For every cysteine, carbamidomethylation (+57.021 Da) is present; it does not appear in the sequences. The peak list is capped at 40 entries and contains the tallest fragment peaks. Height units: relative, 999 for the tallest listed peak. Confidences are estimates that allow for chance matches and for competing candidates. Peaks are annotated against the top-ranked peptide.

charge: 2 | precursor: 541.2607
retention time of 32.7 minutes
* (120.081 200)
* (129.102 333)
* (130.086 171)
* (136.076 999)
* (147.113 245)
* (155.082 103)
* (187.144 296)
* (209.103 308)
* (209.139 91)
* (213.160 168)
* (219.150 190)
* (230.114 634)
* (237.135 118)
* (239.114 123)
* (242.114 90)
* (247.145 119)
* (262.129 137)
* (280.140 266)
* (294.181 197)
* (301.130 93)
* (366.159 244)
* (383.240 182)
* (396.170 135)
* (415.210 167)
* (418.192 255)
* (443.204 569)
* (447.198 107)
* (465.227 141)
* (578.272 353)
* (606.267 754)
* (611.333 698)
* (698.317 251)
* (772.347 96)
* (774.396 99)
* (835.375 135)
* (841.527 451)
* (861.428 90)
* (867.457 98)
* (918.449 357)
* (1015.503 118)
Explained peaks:
147.113 y1 +K
698.317 y5
835.375 y6 +H
418.192 y6++
247.145 b2 +VF
129.102 y1-H2O
130.086 y1-NH3
219.150 a2
120.081 immonium F
136.076 immonium Y
Peptide: VFHYCLDK (high)
Molecular formula: C50H72N12O13S
Monoisotopic mass: 1080.5063 Da
Precursor mass error: +0.5 ppm
Share of listed intensity explained: 28%
Cleavages seen: 3 of 7
Residues the ladder does not order: V1-F2, Y4-D7

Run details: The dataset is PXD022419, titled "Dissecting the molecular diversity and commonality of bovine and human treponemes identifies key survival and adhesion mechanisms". The proteins underwent trypsin digestion. The measurements were made on Q Exactive.